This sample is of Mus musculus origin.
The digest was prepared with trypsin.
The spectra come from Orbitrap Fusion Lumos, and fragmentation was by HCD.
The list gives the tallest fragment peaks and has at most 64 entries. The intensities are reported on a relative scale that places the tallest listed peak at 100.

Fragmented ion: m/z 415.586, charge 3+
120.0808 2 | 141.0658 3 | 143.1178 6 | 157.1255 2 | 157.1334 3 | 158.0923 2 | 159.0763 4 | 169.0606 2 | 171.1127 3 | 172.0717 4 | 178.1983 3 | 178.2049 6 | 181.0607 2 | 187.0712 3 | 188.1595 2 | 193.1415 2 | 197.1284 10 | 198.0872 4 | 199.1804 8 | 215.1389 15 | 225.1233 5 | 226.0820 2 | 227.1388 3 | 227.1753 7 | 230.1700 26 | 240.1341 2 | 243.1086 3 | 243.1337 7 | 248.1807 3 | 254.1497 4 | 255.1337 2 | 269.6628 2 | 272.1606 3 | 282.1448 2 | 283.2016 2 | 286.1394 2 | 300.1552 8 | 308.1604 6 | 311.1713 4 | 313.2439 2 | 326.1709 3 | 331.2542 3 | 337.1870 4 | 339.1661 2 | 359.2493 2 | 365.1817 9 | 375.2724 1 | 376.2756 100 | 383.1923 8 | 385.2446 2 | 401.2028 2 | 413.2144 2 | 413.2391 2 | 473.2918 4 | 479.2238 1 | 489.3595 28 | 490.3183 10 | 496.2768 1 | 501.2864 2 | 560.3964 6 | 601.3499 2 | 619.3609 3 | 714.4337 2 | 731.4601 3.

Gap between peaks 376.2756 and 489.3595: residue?
The residue matching the gap of 113.0839 is leucine or isoleucine (L/I), residue mass 113.0841.

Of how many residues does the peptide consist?
Its length is 10 residues.

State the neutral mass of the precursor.
1243.736 Da, found by subtracting 1.00728 from the m/z and multiplying the difference by 3.

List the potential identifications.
{"ELTGLGNALK(+229.16)": "99%"}

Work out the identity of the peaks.
376.28 y(1)
489.36 y(2)
230.17 intact tag
215.14 a(2)
383.19 b(4)-H2O
243.13 b(2)
560.40 y(3)
143.12 int. GL-CO
225.12 b(2)-H2O
254.15 int. LTG-H2O
172.07 int. GN
159.08 int. TG
326.17 b(3)-H2O
171.11 int. GL
272.16 int. LTG
243.11 int. GNA
141.07 int. TG-H2O
731.46 y(5)
401.20 b(4)
359.25 y(1)-NH3
714.43 y(5)-NH3
385.24 int. LTGL
496.28 b(5)-H2O

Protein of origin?
Very long-chain specific acyl-CoA dehydrogenase, mitochondrial (Acadvl, P50544), residues 484 to 493.